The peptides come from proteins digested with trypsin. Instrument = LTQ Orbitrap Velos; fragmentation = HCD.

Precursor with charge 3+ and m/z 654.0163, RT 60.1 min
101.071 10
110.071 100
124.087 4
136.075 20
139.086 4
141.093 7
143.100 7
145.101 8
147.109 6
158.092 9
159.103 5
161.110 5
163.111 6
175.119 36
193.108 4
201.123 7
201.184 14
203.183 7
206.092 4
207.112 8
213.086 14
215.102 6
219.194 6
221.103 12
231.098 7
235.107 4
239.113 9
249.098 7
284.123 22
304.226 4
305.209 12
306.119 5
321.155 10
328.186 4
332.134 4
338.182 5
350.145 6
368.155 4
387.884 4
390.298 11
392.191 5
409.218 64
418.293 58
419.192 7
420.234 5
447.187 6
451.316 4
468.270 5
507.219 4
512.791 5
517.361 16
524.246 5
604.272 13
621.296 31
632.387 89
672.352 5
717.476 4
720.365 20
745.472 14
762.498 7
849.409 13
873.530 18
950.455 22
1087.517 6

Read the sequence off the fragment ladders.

With a charge of 3+, the precursor at m/z 654.0163 amounts to 1959.027 Da as a neutral molecule.

The y series goes from the C-terminus, and its starting value is water plus a proton (19.018):
y1 175.119: +156.101 = R
y2 338.182: +163.063 = Y
y3 409.218: +71.036 = A
y4 524.246: +115.028 = D
y5 621.296: +97.050 = P
y6 720.365: +99.069 = V
y7 849.409: +129.044 = E
y8 950.455: +101.046 = T
y9 1087.517: +137.062 = H
From the end of the y ladder to the whole peptide (MH+): 872.52 = an unread stretch

b series, read from the N-terminus, starting from a proton (1.007):
b1 418.293: +417.286 = L/I with the terminal +304.21
b2 517.361: +99.068 = V
b3 632.387: +115.026 = D
b4 745.472: +113.085 = L/I
b5 873.530: +128.058 = Q

The matched sequence, [+304.2054]-IVDLQHTEVPDAYR, has a theoretical mass of 1959.037 Da. Note that the steps do not separate L from I.

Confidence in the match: 99%
Annotation:
imm Q 101.071
imm H 110.071
imm Y 136.075
y1-NH3+ 158.092
y1+ 175.119
int AY-CO 207.112
int PD 213.086
int VD 215.102
int HT-H2O 221.103
int TE 231.098
int AY 235.107
int HT 239.113
int PDA 284.123
whole tag 305.209
y2-NH3+ 321.155
int VDL 328.186
y2+ 338.182
int HTE-H2O 350.145
int HTE 368.155
a1+ 390.298
y3-NH3+ 392.191
y3+ 409.218
b1+ 418.293
int PDAY 447.187
y4-NH3+ 507.219
b2+ 517.361
y4+ 524.246
y5-NH3+ 604.272
y5+ 621.296
b3+ 632.387
a4+ 717.476
y6+ 720.365
b4+ 745.472
y7+ 849.409
b5+ 873.530
y8+ 950.455
y9+ 1087.517